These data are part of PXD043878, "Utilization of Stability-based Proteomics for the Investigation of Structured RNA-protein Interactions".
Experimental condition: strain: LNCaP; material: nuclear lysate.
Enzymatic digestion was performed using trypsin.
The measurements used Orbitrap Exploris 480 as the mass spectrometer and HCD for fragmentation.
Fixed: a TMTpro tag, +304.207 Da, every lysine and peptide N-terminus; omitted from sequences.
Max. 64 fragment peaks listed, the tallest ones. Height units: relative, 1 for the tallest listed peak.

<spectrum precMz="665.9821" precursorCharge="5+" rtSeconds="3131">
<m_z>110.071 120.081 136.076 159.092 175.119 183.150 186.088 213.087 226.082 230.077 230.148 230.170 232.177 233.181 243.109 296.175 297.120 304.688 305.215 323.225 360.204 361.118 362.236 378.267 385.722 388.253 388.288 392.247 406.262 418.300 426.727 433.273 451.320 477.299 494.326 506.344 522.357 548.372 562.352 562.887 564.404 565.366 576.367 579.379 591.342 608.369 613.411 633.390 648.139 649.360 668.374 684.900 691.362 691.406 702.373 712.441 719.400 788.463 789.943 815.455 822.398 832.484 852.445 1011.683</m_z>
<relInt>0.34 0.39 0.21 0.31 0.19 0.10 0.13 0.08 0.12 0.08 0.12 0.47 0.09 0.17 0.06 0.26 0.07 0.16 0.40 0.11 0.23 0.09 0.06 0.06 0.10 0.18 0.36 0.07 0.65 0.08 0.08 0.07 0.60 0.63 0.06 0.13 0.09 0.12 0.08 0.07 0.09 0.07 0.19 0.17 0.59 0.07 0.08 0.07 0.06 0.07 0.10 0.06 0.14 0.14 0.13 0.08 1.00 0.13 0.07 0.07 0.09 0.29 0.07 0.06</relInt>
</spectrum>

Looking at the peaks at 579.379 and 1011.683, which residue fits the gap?
That is a gap of 432.304, so it matches lysine (K) with a TMTpro tag (residue mass 432.302).

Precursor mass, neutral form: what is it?
With 1.00728 as the proton mass, (m/z − 1.00728) × 5 = 3324.874 Da.

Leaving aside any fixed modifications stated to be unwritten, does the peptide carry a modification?
Negative.

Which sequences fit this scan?
TANQLMNDFAEKETLKQK
ID confidence: 0.99

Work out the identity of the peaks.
{"Imm-F": 120.081, "internal AN": 186.088, "internal ND": 230.077, "internal NQ": 243.109, "tag ion": 305.215, "internal MND": 361.118, "a1": 378.267, "b1": 406.262, "y1": 451.320, "b2": 477.299, "y3(2+)": 506.344, "y2-NH3": 562.352, "y4(2+)": 562.887, "y2": 579.379, "b3": 591.342, "y5(2+)": 613.411, "internal AEK": 633.390, "a4": 691.406, "b4-NH3": 702.373, "b4": 719.400, "y12(3+)": 788.463, "b5-NH3": 815.455, "b5": 832.484, "y3": 1011.683}

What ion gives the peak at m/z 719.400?
m/z 719.400 is b4: the first 4 residues (TANQ), charge 1+.

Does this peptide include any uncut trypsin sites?
2, namely after K12 and K16.

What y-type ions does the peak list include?
y1, y2, y3, y4, y5 and y12.

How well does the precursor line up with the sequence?
Theoretical m/z = 665.9844, thus error = -3.5 ppm.